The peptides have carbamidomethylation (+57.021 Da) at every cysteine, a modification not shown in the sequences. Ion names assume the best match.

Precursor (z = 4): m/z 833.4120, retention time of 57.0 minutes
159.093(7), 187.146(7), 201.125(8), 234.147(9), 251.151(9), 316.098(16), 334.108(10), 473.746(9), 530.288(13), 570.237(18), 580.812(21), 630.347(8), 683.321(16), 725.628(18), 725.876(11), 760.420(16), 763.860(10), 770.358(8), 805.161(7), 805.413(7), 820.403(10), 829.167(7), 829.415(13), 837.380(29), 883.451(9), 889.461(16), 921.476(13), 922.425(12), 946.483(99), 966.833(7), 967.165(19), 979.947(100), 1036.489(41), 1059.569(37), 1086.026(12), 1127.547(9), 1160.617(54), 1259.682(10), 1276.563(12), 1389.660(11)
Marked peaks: 979.947 -> b17^2 | 946.483 -> y8 | 1160.617 -> y10 | 1036.489 -> b18^2 | 1059.569 -> y9 | 837.380 -> b14^2 | 580.812 -> y10^2 | 967.165 -> y25^3 iso1 | 570.237 -> b5 | 683.321 -> b6 | 760.420 -> y6 | 316.098 -> b3-H2O | 889.461 -> y7 | 829.415 -> precursor-NH3^4 iso1 | 530.288 -> y9^2 | 922.425 -> b16^2 | 1086.026 -> b19^2 | 334.108 -> b3 | 1259.682 -> y11 | 763.860 -> b13-H2O^2 | 883.451 -> y23^3 | 251.151 -> int HL | 473.746 -> y8^2 | 234.147 -> y2 | 1127.547 -> b20-H2O^2 | 770.358 -> b7 | 630.347 -> y11^2 | 201.125 -> int LS | 966.833 -> y25^3 | 829.167 -> precursor-NH3^4
Suggested sequence: N(+0.98)MSVHLSPCFRDVELGDIVTIGECRPLSK
Estimated confidence: 0.98
Next best: none close
Modifications: deamidation on N1; Mass error: -0.5 ppm; Share of listed intensity explained: 86%; Protein match: Small ribosomal subunit protein uS17 (LOC113499276, A0A7E5W4F0); Residues: 106-134; Residues the ladder does not order: N1-S3, P8-E14, L15-G16, C24-L27, S28-K29

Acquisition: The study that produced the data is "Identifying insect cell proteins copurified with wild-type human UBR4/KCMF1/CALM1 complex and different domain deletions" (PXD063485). The biological source of the sample is Trichoplusia ni. Human UBR4/KCMF1/CALM1 E4 ubiquitin ligase complexes (wild type and deletions of the KCMF1 ZZ-DZB domain, the UBR4 BS2 domain or the UBR4 UBL domain) were purified from insect cells. LC-MS identified insect proteins that copurify with the complexes, looking for proteins lost on domain deletion. Digests with three proteases were used to map the native N-termini of the copurified proteins. Each run is a combined search result covering several complex variants. Experimental condition: strain: High Five cells; material: purified recombinant human UBR4/KCMF1/CALM1 complex with copurified insect proteins; extract: HisTrap affinity and size-exclusion purification. The peptides come from proteins digested with trypsin. Instrument and fragmentation method: Orbitrap Exploris 480, HCD.